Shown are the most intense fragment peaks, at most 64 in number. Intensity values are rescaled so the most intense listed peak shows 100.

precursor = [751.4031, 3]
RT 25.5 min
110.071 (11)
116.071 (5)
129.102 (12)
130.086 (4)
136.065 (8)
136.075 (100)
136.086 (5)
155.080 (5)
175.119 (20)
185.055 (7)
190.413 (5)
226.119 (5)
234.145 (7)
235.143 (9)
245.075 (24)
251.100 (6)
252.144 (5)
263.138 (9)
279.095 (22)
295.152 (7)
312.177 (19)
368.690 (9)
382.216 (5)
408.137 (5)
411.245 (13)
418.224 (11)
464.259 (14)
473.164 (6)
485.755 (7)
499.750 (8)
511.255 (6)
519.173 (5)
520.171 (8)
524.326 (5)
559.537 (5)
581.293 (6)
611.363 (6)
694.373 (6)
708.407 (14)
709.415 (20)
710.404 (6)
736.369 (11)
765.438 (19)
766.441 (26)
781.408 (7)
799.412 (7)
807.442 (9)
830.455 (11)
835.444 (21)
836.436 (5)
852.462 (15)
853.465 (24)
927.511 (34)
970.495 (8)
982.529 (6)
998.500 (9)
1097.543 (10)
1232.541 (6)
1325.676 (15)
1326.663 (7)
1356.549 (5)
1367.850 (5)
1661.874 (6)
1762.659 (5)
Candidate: ALDRFQVPTTEVNAWLVHR (confidence 90%)
Modifications: none; Chemical formula: C102H158N30O28; Calculated mass: 2251.1862 Da; Precursor error: +0.6 ppm; Share of listed intensity explained: 23%; Cleavages seen: 8 of 18; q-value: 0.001; Protein: Endoplasmic reticulum membrane sensor NFE2L1 (NFE2L1, Q14494); Neutral mass: 2251.187 Da
Marked peaks: 110.07 immonium H | 175.12 y1 | 295.15 y2-NH3 | 312.18 y2 | 411.25 y3 | 464.26 b8++ | 524.33 y4 | 710.40 y5 | 736.37 b13++ | 830.46 b7 | 927.51 b8 | 1325.68 y11

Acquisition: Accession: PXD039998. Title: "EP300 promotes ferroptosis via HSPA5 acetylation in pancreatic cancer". Species sampled: Homo sapiens. The study examines how the acetyltransferase EP300 promotes ferroptosis in pancreatic ductal adenocarcinoma cells by acetylating HSPA5 at K353. Immunoprecipitation-mass spectrometry of EP300-overexpressing pancreatic cancer cells was used to identify EP300 interaction partners, compared with an IgG control pull-down and an input sample. The enzyme used for digestion was trypsin. Peptides were fragmented with HCD and the spectra were recorded on Q Exactive.